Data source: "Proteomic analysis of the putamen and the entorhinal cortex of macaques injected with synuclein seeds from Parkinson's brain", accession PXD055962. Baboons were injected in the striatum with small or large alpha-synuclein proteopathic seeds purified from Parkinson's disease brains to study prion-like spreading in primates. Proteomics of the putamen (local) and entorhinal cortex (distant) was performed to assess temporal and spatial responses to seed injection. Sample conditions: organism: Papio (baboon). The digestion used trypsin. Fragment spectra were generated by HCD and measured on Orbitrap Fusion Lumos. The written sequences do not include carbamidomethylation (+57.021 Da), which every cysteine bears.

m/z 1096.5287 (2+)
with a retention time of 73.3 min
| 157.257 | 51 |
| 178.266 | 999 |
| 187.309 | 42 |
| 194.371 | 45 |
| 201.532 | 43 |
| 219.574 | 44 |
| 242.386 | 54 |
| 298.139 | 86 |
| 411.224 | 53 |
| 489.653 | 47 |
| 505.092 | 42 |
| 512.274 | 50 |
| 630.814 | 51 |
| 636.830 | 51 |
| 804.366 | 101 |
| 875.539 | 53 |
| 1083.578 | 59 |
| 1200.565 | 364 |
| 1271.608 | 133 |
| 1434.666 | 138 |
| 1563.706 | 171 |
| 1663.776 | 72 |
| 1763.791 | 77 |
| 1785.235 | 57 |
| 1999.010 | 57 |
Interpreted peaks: 804.366 is y7 | 1200.565 is y11 | 1271.608 is y12 +A | 1434.666 is y13 +Y | 1563.706 is y14 +E | 298.139 is b3-H2O | 411.224 is b4-H2O | 512.274 is b5-H2O
First choice: DVTLTVEYAPALDSVGCPER (prob. 90%)
PTMs: only the fixed ones; Molecular formula: C94H150N24O34S; Calculated monoisotopic mass: 2191.0467 Da; Mass error: -1.8 ppm; Explained intensity: 37%; Cleavages seen: 5 of 19; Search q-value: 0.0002